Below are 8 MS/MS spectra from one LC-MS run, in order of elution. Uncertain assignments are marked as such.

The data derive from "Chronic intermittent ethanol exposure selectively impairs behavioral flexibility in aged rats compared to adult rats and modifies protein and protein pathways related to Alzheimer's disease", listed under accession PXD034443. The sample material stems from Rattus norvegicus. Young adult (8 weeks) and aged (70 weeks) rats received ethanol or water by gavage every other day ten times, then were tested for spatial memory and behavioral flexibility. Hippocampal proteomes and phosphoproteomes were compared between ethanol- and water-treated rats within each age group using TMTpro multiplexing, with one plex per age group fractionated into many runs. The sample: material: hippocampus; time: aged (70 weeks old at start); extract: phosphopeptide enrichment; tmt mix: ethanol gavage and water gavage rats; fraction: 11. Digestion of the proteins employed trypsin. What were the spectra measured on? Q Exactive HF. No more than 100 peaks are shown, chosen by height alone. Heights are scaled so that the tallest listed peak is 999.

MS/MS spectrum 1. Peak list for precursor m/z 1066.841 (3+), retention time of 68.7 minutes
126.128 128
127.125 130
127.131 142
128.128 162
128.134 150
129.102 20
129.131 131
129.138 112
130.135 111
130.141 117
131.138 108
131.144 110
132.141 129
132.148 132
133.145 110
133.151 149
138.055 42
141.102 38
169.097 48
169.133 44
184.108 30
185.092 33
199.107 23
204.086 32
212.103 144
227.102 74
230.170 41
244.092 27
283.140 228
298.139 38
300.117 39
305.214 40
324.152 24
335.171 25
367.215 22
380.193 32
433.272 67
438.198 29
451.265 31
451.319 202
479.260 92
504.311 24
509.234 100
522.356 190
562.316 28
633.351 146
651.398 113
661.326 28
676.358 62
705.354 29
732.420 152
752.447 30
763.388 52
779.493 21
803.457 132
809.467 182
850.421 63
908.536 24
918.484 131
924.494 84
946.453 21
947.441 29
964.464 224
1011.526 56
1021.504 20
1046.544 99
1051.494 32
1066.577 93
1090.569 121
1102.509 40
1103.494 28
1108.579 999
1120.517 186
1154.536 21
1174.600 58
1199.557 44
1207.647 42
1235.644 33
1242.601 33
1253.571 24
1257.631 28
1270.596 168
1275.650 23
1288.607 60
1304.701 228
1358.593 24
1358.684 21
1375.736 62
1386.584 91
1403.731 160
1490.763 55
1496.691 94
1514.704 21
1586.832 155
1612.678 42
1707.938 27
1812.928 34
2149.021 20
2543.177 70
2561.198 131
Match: [TMTpro]-QENSSNSS[Phospho]PAPEPNAPVPSDGTEAK[TMTpro]
Confidence: firm, 98%
Ions assigned: 451.319 y1; 522.356 y2; 651.398 y3; 752.447 y4; 809.467 y5; 924.494 y6; 1011.526 y7; 1108.579 y8; 1207.647 y9; 1304.701 y10; 1375.736 y11; 1586.832 y13; 1812.928 y15; 433.272 b1; 562.316 b2; 676.358 b3; 763.388 b4; 850.421 b5; 964.464 b6; 1051.494 b7; 1386.584 b10; 1612.678 b12; 1090.569 y8-H2O; 1253.571 y22-NH3²⁺; 946.453 b6-H2O; 947.441 b6-NH3; 1120.517 b8-H3PO4; 1288.607 b10-H3PO4; 1514.704 b12-H3PO4; 1358.593 a10; 141.102 internal PA-CO; 169.097 internal PA; 184.108 internal PN-CO; 185.092 internal PS; 199.107 internal PE-CO; 212.103 internal PN; 227.102 internal PE; 244.092 internal EN; 283.140 internal PNA; 298.139 internal APE; 300.117 internal PSD; 324.152 internal PEP; 380.193 internal PNAP; 438.198 internal PEPN; 479.260 internal PNAPV; 509.234 internal PEPNA; 305.214 cleaved tag; 126.128 reporter; 127.125 reporter; 127.131 reporter; 128.128 reporter; 128.134 reporter; 129.131 reporter; 129.138 reporter; 130.135 reporter; 130.141 reporter; 131.138 reporter; 131.144 reporter; 132.141 reporter; 132.148 reporter; 133.145 reporter; 133.151 reporter

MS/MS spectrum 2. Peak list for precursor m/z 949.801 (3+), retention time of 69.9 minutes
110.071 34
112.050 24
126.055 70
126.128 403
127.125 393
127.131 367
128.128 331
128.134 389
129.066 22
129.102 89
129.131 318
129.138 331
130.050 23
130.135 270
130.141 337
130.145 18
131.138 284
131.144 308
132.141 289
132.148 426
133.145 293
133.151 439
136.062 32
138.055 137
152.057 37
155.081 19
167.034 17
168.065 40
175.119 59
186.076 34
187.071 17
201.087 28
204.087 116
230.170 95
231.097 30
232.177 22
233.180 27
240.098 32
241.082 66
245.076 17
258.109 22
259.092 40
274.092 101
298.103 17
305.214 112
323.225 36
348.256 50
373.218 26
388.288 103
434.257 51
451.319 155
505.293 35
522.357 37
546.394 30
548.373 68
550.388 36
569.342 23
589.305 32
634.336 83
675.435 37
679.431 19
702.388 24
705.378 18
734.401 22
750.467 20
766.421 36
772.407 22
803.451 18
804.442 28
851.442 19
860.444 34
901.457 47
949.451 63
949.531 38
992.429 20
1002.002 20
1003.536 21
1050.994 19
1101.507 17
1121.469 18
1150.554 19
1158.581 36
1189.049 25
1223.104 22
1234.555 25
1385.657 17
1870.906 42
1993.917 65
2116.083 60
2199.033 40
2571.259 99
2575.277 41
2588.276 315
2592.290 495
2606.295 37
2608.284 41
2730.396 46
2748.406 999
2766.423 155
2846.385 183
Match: [TMTpro]-EAELGPENTAAREES[Phospho]EAEVK[TMTpro]
Confidence: good, 90%
Ions assigned: 451.319 y1; 550.388 y2; 679.431 y3; 750.467 y4; 1050.994 y16²⁺; 434.257 b1; 505.293 b2; 634.336 b3; 804.442 b5; 772.407 b12²⁺; 860.444 y13-H3PO4²⁺; 1002.002 y16-H3PO4²⁺; 2116.083 y17-H3PO4; 1158.581 y19-H3PO4²⁺; 1870.906 b15-H3PO4; 305.214 cleaved tag; 126.128 reporter; 127.125 reporter; 127.131 reporter; 128.128 reporter; 128.134 reporter; 129.131 reporter; 129.138 reporter; 130.135 reporter; 130.141 reporter; 130.145 reporter; 131.138 reporter; 131.144 reporter; 132.141 reporter; 132.148 reporter; 133.145 reporter; 133.151 reporter

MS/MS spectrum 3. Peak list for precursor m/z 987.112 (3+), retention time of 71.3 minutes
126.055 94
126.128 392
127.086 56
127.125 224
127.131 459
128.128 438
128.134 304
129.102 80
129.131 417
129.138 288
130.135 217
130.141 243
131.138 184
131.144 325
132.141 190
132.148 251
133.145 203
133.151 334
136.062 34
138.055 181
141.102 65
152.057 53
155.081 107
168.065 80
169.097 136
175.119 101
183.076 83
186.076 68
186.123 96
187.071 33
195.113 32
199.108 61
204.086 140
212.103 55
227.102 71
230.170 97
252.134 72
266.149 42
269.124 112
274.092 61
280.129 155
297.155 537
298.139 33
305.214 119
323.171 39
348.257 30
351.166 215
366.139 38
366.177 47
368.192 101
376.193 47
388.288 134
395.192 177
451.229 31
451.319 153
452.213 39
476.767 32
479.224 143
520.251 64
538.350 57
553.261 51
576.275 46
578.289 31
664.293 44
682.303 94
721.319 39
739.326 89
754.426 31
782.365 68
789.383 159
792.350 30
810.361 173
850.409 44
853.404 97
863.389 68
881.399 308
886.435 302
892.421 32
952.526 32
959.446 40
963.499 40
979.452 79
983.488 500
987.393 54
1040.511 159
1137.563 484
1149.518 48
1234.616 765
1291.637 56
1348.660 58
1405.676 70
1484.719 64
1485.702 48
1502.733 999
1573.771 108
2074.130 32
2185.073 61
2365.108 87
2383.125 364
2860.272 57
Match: [Acetyl]-S[Phospho]APAQPPAEGTEGAAPGGGPPGPPPNTTSNR
Confidence: good, 95%
Ions assigned: 175.119 y1; 376.193 y3; 578.289 y5; 789.383 y7; 395.192 y7²⁺; 886.435 y8; 983.488 y9; 1040.511 y10; 1137.563 y11; 1234.616 y12; 1291.637 y13; 1348.660 y14; 1405.676 y15; 1502.733 y16; 1573.771 y17; 2383.125 y26; 1484.719 y16-H2O; 1485.702 y16-NH3; 2365.108 y26-H2O; 183.076 b2-H3PO4; 280.129 b3-H3PO4; 351.166 b4-H3PO4; 479.224 b5-H3PO4; 576.275 b6-H3PO4; 127.086 internal PG-CO; 141.102 internal AP-CO; 155.081 internal PG; 169.097 internal AP; 187.071 internal EG; 195.113 internal PP; 212.103 internal PN; 252.134 internal GPP; 266.149 internal PPA; 269.124 internal PGGG; 297.155 internal PAQ; 298.139 internal PAE; 323.171 internal QPP; 366.177 internal PGGGP; 368.192 internal APAQ; 452.213 internal PPAEG; 553.261 internal PPAEGT; 126.128 reporter; 127.125 reporter; 127.131 reporter; 128.128 reporter; 128.134 reporter; 129.131 reporter; 129.138 reporter; 130.135 reporter; 130.141 reporter; 131.138 reporter; 131.144 reporter; 132.141 reporter; 132.148 reporter; 133.145 reporter; 133.151 reporter

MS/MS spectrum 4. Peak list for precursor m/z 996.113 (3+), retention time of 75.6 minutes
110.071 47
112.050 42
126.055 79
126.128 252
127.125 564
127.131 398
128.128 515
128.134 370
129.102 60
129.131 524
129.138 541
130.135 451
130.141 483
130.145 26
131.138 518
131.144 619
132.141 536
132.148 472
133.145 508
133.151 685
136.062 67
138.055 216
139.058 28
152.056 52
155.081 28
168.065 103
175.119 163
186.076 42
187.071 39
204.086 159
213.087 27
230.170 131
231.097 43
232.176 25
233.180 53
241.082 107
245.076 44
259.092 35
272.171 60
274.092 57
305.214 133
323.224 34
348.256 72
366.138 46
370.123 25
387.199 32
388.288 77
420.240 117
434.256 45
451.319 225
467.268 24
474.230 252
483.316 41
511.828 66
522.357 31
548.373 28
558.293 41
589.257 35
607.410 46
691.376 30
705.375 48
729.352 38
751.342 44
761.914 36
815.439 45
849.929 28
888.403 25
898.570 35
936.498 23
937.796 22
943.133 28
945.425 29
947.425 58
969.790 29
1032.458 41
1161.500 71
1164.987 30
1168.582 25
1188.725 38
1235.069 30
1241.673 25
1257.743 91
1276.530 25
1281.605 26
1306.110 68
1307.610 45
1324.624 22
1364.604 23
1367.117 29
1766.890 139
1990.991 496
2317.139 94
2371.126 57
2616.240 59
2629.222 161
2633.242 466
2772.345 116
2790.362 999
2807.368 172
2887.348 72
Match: [TMTpro]-DLK[TMTpro]GPS[Phospho]S[Phospho]QEDESGGIEDSPDR
Confidence: good, 90%
Ions assigned: 175.119 y1; 387.199 y3; 474.230 y4; 589.257 y5; 888.403 y8; 945.425 y9; 1032.458 y10; 1161.500 y11; 1276.530 y12; 420.240 b1; 483.316 b3²⁺; 511.828 b4²⁺; 1188.725 b6-H3PO4; 305.214 cleaved tag; 126.128 reporter; 127.125 reporter; 127.131 reporter; 128.128 reporter; 128.134 reporter; 129.131 reporter; 129.138 reporter; 130.135 reporter; 130.141 reporter; 130.145 reporter; 131.138 reporter; 131.144 reporter; 132.141 reporter; 132.148 reporter; 133.145 reporter; 133.151 reporter

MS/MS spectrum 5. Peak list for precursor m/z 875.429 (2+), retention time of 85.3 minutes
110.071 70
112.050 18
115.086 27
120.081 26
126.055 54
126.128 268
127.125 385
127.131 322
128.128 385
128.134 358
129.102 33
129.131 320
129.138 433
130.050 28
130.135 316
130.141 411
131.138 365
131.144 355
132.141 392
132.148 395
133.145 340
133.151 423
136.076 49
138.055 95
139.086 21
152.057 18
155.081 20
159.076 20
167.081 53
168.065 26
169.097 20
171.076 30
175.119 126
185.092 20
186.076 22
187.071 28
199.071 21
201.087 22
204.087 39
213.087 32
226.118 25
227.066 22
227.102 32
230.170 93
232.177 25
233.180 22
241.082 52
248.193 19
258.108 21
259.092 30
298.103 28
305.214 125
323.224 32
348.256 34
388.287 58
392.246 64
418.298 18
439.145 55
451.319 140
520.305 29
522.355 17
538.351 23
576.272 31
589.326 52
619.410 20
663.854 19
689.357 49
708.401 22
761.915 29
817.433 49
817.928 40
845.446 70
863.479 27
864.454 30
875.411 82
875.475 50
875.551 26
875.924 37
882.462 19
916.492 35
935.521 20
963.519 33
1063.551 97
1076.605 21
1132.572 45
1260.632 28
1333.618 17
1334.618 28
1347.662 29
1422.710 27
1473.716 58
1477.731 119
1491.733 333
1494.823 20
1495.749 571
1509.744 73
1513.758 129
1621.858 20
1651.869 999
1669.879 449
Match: [TMTpro]-SQS[Phospho]FAGVLGSQER
Confidence: good, 90%
Ions assigned: 175.119 y1; 576.272 y5; 689.357 y6; 845.446 y8; 1063.551 y10; 392.246 b1; 520.305 b2; 1132.572 y11-H3PO4; 1260.632 y12-H3PO4; 589.326 b3-H3PO4; 864.454 b6-H3PO4; 963.519 b7-H3PO4; 1076.605 b8-H3PO4; 120.081 Imm-F; 305.214 cleaved tag; 126.128 reporter; 127.125 reporter; 127.131 reporter; 128.128 reporter; 128.134 reporter; 129.131 reporter; 129.138 reporter; 130.135 reporter; 130.141 reporter; 131.138 reporter; 131.144 reporter; 132.141 reporter; 132.148 reporter; 133.145 reporter; 133.151 reporter

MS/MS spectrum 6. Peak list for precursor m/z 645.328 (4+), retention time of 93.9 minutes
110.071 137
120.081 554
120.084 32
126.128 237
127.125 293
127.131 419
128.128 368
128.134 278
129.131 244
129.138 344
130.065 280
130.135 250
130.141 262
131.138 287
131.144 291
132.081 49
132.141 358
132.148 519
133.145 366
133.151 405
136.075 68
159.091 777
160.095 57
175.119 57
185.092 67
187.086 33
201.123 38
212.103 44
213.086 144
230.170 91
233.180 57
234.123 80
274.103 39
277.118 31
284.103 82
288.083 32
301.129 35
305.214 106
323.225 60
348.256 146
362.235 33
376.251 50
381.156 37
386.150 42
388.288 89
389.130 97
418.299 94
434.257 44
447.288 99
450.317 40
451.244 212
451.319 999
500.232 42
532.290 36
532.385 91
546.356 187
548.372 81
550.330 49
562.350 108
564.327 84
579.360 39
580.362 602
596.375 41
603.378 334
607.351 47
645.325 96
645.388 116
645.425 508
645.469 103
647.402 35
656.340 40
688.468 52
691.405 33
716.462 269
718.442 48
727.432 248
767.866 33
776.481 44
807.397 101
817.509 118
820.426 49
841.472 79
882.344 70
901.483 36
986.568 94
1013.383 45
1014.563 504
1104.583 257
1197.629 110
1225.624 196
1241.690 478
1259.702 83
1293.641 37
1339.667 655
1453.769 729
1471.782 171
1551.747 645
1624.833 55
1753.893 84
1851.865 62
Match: [TMTpro]-ENRQS[Phospho]IINPDWNFEK[TMTpro]
Confidence: firm, 99%
Ions assigned: 451.319 y1; 580.362 y2; 727.432 y3; 841.472 y4; 434.257 b1; 500.232 b5²⁺; 1225.624 b7; 1339.667 b8; 1551.747 b10; 1851.865 b12; 562.350 y2-H2O; 901.483 b5-H3PO4; 451.244 b5-H3PO4²⁺; 1014.563 b6-H3PO4; 564.327 b7-H3PO4²⁺; 1241.690 b8-H3PO4; 1453.769 b10-H3PO4; 767.866 b10-NH3²⁺; 820.426 b11-H3PO4²⁺; 1753.893 b12-H3PO4; 1197.629 a7; 645.325 precursor⁴⁺; 185.092 internal PD-CO; 212.103 internal NP; 213.086 internal PD; 277.118 internal FE; 301.129 internal WN; 120.081 Imm-F; 159.091 Imm-W; 305.214 cleaved tag; 126.128 reporter; 127.125 reporter; 127.131 reporter; 128.128 reporter; 128.134 reporter; 129.131 reporter; 129.138 reporter; 130.135 reporter; 130.141 reporter; 131.138 reporter; 131.144 reporter; 132.141 reporter; 132.148 reporter; 133.145 reporter; 133.151 reporter; 160.095 Imm-W isotope

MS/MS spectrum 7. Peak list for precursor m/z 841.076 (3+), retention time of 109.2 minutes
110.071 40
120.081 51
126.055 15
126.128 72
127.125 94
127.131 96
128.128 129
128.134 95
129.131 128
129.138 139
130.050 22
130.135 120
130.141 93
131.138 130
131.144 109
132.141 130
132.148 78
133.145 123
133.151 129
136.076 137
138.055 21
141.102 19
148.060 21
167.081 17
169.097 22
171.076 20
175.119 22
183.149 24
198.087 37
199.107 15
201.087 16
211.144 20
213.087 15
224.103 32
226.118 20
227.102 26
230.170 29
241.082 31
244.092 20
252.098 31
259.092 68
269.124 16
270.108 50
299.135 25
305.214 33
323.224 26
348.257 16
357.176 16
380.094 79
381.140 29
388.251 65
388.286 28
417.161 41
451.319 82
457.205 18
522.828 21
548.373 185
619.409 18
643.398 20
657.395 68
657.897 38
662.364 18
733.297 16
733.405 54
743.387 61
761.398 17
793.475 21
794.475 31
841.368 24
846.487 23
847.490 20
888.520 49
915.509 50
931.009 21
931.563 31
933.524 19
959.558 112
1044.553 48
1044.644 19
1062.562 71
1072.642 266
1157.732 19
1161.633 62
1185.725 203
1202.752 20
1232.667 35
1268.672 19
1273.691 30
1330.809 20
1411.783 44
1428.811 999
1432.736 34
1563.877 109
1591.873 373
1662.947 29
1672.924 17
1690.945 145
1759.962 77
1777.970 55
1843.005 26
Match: [TMTpro]-RAEVQALLQDYVST[Phospho]QSAEE
Confidence: speculative, 35%
Other possibilities: [TMTpro]-RAEVQALLQDYVS[Phospho]TQSAEE - speculative, 35%; [TMTpro]-RAEVQALLQDYVSTQS[Phospho]AEE - speculative, 30%
Localization is not certain.
Ions assigned (best match): 148.060 y1; 888.520 b5; 959.558 b6; 1072.642 b7; 1185.725 b8; 657.395 b9²⁺; 1428.811 b10; 1591.873 b11; 1690.945 b12; 1777.970 b13; 130.050 y1-H2O; 259.092 y2-H2O; 417.161 y4-H2O; 733.297 y7-H3PO4; 1411.783 b10-NH3; 1672.924 b12-H2O; 1759.962 b13-H2O; 931.009 b14-H3PO4²⁺; 931.563 a6; 1044.644 a7; 1157.732 a8; 1563.877 a11; 1662.947 a12; 201.087 internal AE; 244.092 internal QD; 357.176 internal EVQ; 136.076 Imm-Y; 305.214 cleaved tag; 126.128 reporter; 127.125 reporter; 127.131 reporter; 128.128 reporter; 128.134 reporter; 129.131 reporter; 129.138 reporter; 130.135 reporter; 130.141 reporter; 131.138 reporter; 131.144 reporter; 132.141 reporter; 132.148 reporter; 133.145 reporter; 133.151 reporter; 657.897 b9²⁺ isotope

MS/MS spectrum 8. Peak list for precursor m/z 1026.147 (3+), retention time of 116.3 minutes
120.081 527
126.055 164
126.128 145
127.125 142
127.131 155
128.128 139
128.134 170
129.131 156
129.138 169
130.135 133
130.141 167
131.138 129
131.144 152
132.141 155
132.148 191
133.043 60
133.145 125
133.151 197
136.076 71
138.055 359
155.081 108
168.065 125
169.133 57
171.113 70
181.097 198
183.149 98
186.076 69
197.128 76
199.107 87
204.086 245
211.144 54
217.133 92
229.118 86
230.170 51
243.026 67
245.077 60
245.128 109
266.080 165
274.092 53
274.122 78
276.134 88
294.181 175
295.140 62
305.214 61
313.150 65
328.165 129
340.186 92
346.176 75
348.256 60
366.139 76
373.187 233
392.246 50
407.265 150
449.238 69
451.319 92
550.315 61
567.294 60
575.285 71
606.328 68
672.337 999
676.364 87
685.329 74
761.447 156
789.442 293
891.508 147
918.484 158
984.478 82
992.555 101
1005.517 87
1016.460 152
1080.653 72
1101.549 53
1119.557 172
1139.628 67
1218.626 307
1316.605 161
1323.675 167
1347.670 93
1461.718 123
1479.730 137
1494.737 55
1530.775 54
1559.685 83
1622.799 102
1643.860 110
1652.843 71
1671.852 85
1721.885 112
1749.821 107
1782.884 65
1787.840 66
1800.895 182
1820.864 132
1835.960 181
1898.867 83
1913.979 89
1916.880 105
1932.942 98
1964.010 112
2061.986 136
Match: [TMTpro]-SSAGS[Phospho]LESNVEFQPFQPSQPPVLC[Carbamidomethyl]S
Confidence: firm, 98%
Ions assigned: 266.080 y2; 575.285 y5; 672.337 y6; 984.478 y9; 392.246 b1; 550.315 b3; 1016.460 b7; 1316.605 b10; 676.364 b5-H3PO4; 789.442 b6-H3PO4; 918.484 b7-H3PO4; 1005.517 b8-H3PO4; 1119.557 b9-H3PO4; 1218.626 b10-H3PO4; 1347.670 b11-H3PO4; 1494.737 b12-H3PO4; 1622.799 b13-H3PO4; 294.181 internal PPV; 295.140 internal QPS-H2O; 313.150 internal QPS; 373.187 internal FQP; 407.265 internal PPVL; 567.294 internal PPVLC[Carbamidomethyl]; 685.329 internal PFQPSQ; 120.081 Imm-F; 133.043 Imm-C(cam); 305.214 cleaved tag; 126.128 reporter; 127.125 reporter; 127.131 reporter; 128.128 reporter; 128.134 reporter; 129.131 reporter; 129.138 reporter; 130.135 reporter; 130.141 reporter; 131.138 reporter; 131.144 reporter; 132.141 reporter; 132.148 reporter; 133.145 reporter; 133.151 reporter